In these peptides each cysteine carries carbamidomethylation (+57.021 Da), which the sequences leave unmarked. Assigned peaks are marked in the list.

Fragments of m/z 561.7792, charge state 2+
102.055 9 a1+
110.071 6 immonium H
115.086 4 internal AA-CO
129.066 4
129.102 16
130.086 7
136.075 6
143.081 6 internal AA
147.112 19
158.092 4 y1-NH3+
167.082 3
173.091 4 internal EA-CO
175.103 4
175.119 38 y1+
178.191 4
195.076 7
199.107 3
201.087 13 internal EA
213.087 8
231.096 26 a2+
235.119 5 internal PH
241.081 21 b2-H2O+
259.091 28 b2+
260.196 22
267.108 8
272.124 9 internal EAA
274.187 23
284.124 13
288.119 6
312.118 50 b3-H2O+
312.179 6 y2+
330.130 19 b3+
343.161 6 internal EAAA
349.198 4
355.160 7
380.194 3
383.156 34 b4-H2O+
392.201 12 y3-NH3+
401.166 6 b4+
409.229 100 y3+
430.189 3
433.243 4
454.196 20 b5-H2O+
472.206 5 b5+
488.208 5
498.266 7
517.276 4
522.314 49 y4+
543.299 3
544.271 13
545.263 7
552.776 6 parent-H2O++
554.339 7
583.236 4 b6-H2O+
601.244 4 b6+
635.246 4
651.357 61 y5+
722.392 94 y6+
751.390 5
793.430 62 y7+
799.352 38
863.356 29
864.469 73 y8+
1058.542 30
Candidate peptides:
1. EEAAAEIPHR - 99%
Modifications: none
Chemical formula: C47H75N15O17
Share of listed intensity explained: 71%
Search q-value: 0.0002
Stretches of unproven order: none

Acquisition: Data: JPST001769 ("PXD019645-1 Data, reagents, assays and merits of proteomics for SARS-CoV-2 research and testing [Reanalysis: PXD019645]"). Peptides were produced with trypsin as the protease. Spectrometer: Orbitrap Fusion Lumos.